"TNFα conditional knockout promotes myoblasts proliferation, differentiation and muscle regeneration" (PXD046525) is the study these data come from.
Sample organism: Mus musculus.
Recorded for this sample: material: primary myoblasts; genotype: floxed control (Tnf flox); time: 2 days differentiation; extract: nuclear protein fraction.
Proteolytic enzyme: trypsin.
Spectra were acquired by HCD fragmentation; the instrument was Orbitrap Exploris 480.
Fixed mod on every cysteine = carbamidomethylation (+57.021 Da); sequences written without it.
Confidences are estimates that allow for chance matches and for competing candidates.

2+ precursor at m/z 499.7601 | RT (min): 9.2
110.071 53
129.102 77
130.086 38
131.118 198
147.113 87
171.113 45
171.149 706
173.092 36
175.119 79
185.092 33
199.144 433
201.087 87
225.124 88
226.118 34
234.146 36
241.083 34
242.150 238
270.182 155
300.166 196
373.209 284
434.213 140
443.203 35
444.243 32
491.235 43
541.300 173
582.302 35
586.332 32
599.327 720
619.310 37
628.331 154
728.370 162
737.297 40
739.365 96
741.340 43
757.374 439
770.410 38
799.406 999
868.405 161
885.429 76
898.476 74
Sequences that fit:
1. LQESPAPEK	very strong
Elemental formula: C43H71N11O16
Monoisotopic mass: 997.5080 Da
Explained intensity: 32%
Bond coverage: 7 of 8
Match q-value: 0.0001
Protein match: Nuclear mitotic apparatus protein 1 (Numa1, E9Q7G0)
Residues: 395-403
Protein's organism: Mus musculus
Residues whose order the peaks leave open: P7-E8
Peak assignments:
mz,ion
129.102,y1-H2O
130.086,y1-NH3
147.113,y1
225.124,b2-NH3
242.150,b2
373.209,y3
434.213,y8-H2O 2+
444.243,y4
541.300,y5
628.331,y6
739.365,y7-H2O
757.374,y7
868.405,y8-NH3
885.429,y8
Probable co-eluting peptide: VVAEPQAQR [z=2] - y1 175.119, b2 199.144, b3 270.182, y5 599.327, y6 728.370, y7 799.406, y8 898.476